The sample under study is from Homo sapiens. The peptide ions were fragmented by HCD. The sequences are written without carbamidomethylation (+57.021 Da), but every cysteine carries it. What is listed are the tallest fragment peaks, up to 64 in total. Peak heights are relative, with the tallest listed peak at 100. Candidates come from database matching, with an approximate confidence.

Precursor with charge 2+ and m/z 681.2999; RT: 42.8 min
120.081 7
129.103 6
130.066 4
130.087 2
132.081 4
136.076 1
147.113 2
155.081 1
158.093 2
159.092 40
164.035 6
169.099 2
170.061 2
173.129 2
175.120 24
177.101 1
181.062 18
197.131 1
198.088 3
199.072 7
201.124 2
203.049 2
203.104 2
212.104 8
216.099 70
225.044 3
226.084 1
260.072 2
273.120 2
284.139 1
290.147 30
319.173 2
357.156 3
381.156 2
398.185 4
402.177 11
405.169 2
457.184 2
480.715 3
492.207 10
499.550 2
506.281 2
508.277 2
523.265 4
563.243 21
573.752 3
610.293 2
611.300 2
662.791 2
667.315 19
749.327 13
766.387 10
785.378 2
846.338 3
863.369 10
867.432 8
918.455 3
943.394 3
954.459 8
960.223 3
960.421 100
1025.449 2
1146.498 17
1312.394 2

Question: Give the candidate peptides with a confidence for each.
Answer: SQWPNWASDDR
How sure: 0.99

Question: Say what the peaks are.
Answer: 158.093 y1-NH3, 159.092 immonium W, 175.120 y1, 198.088 b2-H2O, 199.072 b2-NH3, 212.104 int. PN, 216.099 b2, 273.120 y2-NH3, 284.139 int. WP, 290.147 y2, 398.185 int. WPN, 402.177 b3, 480.715 y8++, 492.207 y4, 563.243 y5, 573.752 y9++, 749.327 y6, 846.338 y7-NH3, 863.369 y7, 943.394 y8-NH3, 960.421 y8, 1146.498 y9

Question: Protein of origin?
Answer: Synaptotagmin-16 (SYT16, Q17RD7), residues 121 to 131.

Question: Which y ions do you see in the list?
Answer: y1, y2, y4, y5, y6, y7, y8 and y9.